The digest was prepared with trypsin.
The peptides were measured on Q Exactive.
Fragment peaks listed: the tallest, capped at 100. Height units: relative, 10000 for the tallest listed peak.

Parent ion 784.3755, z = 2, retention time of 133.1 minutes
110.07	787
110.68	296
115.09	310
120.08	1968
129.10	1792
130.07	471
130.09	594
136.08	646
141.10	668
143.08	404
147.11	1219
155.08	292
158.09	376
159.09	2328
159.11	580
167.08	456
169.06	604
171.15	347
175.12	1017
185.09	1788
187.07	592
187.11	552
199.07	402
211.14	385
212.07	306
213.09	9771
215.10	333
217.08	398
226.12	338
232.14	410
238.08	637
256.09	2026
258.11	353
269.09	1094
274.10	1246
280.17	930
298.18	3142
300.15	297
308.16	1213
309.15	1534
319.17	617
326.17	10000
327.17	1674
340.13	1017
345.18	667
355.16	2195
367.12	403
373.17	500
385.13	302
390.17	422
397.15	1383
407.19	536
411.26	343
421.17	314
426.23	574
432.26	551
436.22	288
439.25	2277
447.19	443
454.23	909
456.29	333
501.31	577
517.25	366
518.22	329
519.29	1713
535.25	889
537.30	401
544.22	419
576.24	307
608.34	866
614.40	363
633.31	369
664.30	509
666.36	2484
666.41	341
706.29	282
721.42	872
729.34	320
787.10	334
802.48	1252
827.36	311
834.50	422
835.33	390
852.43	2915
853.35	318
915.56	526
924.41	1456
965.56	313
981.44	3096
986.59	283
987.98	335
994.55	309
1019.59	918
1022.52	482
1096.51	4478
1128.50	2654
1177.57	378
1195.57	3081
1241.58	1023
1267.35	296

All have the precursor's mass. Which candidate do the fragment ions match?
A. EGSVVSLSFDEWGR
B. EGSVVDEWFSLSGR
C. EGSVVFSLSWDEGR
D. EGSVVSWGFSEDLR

EGSVVDEWFSLSGR, candidate B.

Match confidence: 0.99
Peak identities: {"y1": 175.12, "y2": 232.14, "y3": 319.17, "y4": 432.26, "y5": 519.29, "y6": 666.36, "y7": 852.43, "y9": 1096.51, "y10": 1195.57, "b2": 187.07, "b3": 274.10, "b4": 373.17, "y1-NH3": 158.09, "b2-H2O": 169.06, "b3-H2O": 256.09, "b4-H2O": 355.16, "b5-H2O": 454.23, "a4": 345.18, "immonium F": 120.08, "immonium W": 159.09}